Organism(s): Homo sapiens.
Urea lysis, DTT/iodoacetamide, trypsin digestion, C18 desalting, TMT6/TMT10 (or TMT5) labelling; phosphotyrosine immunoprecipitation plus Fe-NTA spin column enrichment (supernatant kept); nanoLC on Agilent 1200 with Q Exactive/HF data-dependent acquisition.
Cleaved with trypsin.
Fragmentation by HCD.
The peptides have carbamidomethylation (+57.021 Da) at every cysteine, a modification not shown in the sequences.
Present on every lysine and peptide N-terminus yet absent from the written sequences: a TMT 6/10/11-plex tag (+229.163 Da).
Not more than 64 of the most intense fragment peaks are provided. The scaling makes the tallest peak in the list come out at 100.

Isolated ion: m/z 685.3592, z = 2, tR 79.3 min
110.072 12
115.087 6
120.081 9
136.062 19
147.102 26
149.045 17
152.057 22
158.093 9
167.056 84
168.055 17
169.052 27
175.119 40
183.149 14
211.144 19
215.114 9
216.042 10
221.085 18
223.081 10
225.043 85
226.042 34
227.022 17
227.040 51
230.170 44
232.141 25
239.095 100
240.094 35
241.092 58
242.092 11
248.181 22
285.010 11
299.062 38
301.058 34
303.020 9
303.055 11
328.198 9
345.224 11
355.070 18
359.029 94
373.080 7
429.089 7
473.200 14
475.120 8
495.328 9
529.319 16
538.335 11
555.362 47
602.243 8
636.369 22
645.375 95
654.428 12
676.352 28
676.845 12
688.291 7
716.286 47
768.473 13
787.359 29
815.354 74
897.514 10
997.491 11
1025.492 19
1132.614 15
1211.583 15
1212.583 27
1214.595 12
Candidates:
  Y[Phospho]ENVPLIGR	99%
Modifications: phosphorylation on Y1
Monoisotopic mass: 1368.7006 Da
Taxon: Homo sapiens
Order taken from the database: P5-L6
Matched peaks:
158.093 y(1)-NH3+
175.119 y(1)+
215.114 y(2)-NH3+
216.042 imm(Y(ph))
230.170 tag ion
232.141 y(2)+
328.198 y(3)-NH3+
345.224 y(3)+
473.200 b(1)+
538.335 y(5)-NH3+
555.362 y(5)+
602.243 b(2)+
636.369 parent-H3PO4++
654.428 y(6)+
676.352 parent-H2O++
676.845 parent-NH3++
688.291 a(3)+
716.286 b(3)+
768.473 y(7)+
787.359 a(4)+
815.354 b(4)+
897.514 y(8)+
997.491 a(6)+
1025.492 b(6)+